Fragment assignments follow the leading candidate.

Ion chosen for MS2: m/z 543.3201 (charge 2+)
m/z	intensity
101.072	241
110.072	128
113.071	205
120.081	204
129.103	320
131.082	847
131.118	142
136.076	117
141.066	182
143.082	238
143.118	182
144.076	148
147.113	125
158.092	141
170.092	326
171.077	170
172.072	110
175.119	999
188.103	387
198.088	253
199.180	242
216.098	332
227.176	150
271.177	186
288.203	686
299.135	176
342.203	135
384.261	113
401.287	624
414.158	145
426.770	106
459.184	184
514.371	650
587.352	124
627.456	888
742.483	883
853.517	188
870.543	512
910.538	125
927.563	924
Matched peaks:
| m/z | ion |
|---|---|
| 175.119 | y1 |
| 927.563 | y8 |
| 627.456 | y5 |
| 742.483 | y6 |
| 131.082 | a1 |
| 288.203 | y2 |
| 514.371 | y4 |
| 401.287 | y3 |
| 870.543 | y7 |
| 188.103 | a2 |
| 216.098 | b2 |
| 198.088 | b2-18 |
| 199.180 | LI-28 internal |
| 101.072 | Imm-Q |
| 853.517 | y7-17 |
| 271.177 | y2-17 |
| 459.184 | b4 |
| 227.176 | LI internal |
| 158.092 | y1-17 |
| 342.203 | DLI internal |
| 910.538 | y8-17 |
| 384.261 | y3-17 |
| 426.770 | y7-18^2+ |
Likeliest peptide: [Carbamidomethyl]-TGQDLILLR (prob. 90%)
PTMs: carbamidomethylation on the N-terminus; Intensity explained: 76%; Neutral mass: 1084.626 Da

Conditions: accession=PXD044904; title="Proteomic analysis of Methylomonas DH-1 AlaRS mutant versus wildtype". organism=Methylomonas sp. Conditions of this sample: strain: DH-1; material: cells; medium: nitrate mineral salts medium with 20% methane. Enzymatic digestion was performed using trypsin. These are HCD spectra acquired on Q Exactive Plus.